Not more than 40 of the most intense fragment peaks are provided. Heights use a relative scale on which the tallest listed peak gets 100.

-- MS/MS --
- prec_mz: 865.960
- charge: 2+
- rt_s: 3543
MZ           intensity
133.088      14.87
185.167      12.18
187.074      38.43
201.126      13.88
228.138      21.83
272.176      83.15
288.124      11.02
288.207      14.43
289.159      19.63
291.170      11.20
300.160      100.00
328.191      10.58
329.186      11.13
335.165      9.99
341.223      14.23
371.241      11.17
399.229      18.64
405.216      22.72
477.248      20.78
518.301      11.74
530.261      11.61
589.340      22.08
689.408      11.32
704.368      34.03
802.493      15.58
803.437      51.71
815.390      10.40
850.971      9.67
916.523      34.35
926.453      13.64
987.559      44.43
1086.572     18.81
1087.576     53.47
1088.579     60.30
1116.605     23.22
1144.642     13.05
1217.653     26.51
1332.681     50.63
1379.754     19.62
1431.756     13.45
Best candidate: GELVDTEAIVDALNSGK (prob. 99%)
Calculated monoisotopic mass: 1729.8734 Da
Matched intensity: 54%
Backbone bonds with an ion: 13 of 16
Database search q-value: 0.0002
Stretches of unproven order: G1-E2, S15-K17
Explained peaks: 291.170 = y3; 405.216 = y4; 518.301 = y5; 589.340 = y6; 704.368 = y7; 803.437 = y8; 916.523 = y9; 987.559 = y10; 1116.605 = y11; 1217.653 = y12; 1332.681 = y13; 1431.756 = y14; 187.074 = b2; 300.160 = b3; 399.229 = b4; 815.390 = b8; 228.138 = LN internal; 328.191 = LVD internal

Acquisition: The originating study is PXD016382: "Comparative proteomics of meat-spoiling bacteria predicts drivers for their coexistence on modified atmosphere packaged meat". Peptides were generated by digestion with trypsin. Which instrument and fragmentation? Q Exactive HF-X and HCD.